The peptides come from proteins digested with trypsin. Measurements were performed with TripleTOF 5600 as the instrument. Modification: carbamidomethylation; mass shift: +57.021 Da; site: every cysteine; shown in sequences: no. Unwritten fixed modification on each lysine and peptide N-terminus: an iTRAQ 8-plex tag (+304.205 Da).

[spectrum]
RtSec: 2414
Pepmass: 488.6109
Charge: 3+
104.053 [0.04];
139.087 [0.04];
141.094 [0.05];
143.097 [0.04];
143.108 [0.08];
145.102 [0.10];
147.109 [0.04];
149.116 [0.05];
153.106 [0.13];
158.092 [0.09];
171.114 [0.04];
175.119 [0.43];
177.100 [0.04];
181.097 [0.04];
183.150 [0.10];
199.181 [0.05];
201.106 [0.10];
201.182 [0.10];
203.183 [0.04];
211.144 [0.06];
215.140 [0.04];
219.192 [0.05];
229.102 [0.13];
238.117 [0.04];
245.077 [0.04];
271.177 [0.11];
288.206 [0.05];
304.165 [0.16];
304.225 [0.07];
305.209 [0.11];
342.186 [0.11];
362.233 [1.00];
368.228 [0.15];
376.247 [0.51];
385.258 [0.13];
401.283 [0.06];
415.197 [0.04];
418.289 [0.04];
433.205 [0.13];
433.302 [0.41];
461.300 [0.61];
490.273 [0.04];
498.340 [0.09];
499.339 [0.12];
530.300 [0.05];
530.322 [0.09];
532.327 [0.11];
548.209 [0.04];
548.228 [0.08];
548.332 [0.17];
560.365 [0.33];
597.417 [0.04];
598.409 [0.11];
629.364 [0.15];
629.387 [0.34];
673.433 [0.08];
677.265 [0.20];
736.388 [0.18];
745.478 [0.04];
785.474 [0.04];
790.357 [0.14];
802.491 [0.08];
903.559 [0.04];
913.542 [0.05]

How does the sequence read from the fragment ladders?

The precursor at m/z 488.6109 with charge 3+ has a neutral mass of 1462.811 Da.

y series, read from the C-terminus, beginning at water plus a proton (19.018):
y1 175.119: +156.101 = R
y2 288.206: +113.087 = L/I
y3 401.283: +113.077 = L/I
y4 532.327: +131.044 = M
y5 629.387: +97.060 = P
y? 785.474: +156.087 = possibly R, or G + V
Final y -> MH+: 678.34 = a gap that this step does not resolve

b ions, from the N-terminus, starting at a proton (1.007):
b1 362.233: +361.226 = G with the terminal +304.21
b2 461.300: +99.067 = V
b3 548.332: +87.032 = S
b5 736.388: +188.056 = possibly G + M

The complement of y 785.474 lies 131.02 from b 548.332: M
The complement of y 785.474 lies 57.04 from b 736.388: G
The complement of y 629.387 lies 99.05 from b 736.388: V

The matched peptide reads GVSMGVPMLLR and has a calculated mass of 1462.831 Da. The mass differences alone cannot distinguish L from I.

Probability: 90%
Marked peaks: 104.05 immonium M, 158.09 y1-NH3, 175.12 y1, 201.11 int. PM-CO, 229.10 int. PM, 271.18 y2-NH3, 288.21 y2, 342.19 int. PML, 362.23 b1, 401.28 y3, 433.30 a2, 461.30 b2, 530.32 b3-H2O, 532.33 y4, 548.33 b3, 629.39 y5, 736.39 b5, 785.47 y7